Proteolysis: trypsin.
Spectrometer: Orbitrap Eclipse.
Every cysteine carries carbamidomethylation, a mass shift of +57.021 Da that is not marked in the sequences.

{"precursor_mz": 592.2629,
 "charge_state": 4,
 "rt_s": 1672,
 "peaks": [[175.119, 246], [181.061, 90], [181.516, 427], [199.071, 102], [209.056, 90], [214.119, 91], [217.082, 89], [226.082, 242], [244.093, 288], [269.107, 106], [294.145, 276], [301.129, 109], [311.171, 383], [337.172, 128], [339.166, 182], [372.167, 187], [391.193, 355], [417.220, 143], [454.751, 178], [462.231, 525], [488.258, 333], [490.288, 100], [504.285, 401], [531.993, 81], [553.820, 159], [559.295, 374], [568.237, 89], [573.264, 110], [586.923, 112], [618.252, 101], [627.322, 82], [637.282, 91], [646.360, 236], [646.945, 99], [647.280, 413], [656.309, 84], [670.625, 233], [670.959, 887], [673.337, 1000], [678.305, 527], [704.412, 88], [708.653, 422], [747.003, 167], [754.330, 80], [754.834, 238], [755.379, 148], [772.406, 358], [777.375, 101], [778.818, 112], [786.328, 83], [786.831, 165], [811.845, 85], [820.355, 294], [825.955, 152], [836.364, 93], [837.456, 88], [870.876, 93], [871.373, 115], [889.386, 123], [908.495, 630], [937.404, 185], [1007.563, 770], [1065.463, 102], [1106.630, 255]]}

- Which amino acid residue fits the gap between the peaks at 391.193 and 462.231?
  The interval measures 71.038 and matches alanine (A), residue mass 71.037.

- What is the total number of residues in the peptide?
  The peptide is 20 residues long.

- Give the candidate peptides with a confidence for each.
  ENIAYHMAYAHQCVSEASER (confidence 99%)

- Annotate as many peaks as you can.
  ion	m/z
y1	175.119
b2-H2O	226.082
b2	244.093
b3-H2O	339.166
internal AYH	372.167
y3	391.193
y4	462.231
b5-H2O	573.264
y11++	637.282
y16+++	646.945
y17+++	670.625
y6	678.305
y13++	754.330
y7	777.375
b13-H2O++	786.328
y8	937.404
y9	1065.463

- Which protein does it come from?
  Dynein beta chain, flagellar outer arm (ODA4, Q39565), residues 3063 to 3082 (shared; other genes: 1).